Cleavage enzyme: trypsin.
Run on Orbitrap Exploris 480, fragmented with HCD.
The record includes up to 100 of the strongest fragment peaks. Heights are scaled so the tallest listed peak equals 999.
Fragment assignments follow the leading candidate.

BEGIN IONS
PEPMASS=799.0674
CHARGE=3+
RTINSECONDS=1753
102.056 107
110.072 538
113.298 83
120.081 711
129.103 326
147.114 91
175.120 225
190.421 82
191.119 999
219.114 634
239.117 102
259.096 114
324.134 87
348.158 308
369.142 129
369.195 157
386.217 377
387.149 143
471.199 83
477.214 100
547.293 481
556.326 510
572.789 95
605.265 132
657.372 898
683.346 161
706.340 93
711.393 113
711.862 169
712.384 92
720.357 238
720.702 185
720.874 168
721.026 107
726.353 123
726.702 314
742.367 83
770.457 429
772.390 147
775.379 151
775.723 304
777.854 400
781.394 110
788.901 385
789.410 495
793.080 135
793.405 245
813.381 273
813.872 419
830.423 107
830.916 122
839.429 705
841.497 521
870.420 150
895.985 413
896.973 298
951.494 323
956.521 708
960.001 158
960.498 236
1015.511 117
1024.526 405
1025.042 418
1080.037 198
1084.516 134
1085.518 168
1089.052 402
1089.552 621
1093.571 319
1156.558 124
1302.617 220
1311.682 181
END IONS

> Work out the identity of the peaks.
y1 175.120
y3 386.217
y5 556.326
y6 657.372
y7 770.457
y8 841.497
y9 956.521
y10 1093.571
y10(2+) 547.293
y12 1311.682
y14(2+) 788.901
y15(2+) 839.429
y16(2+) 895.985
y17(2+) 960.001
y18(2+) 1024.526
y19(2+) 1089.052
b2 219.114
b3 348.158
b5 605.265
b9 1084.516
b11 1302.617
b12(2+) 720.357
b13(2+) 777.854
b14(2+) 813.381
y3-NH3 369.195
y13-NH3(2+) 711.862
y15-H2O(2+) 830.423
y15-NH3(2+) 830.916
y17-NH3(2+) 951.494
y18-H2O(2+) 1015.511
y19-H2O(2+) 1080.037
a2 191.119
precursor-H2O(3+) 793.080
precursor-NH3(3+) 793.405
int. TH 239.117
int. EE 259.096
int. HDA 324.134
int. AFHD 471.199
E immonium 102.056
H immonium 110.072
F immonium 120.081
y17(2+) iso1 960.498
b9 iso1 1085.518
y19(2+) iso1 1089.552

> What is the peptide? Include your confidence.
AFEEQITHQAFHDALTGLPNR
Confidence: almost certain, 99%
Competing matches: none

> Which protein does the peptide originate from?
PAS domain S-box protein (C3Y92_00910, A0A4P6HHQ1, Solidesulfovibrio carbinolicus), residues 377 to 397.

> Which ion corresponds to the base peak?
mz=191.119; ion=a2; description=the first 2 residues (AF), charge 1+, minus CO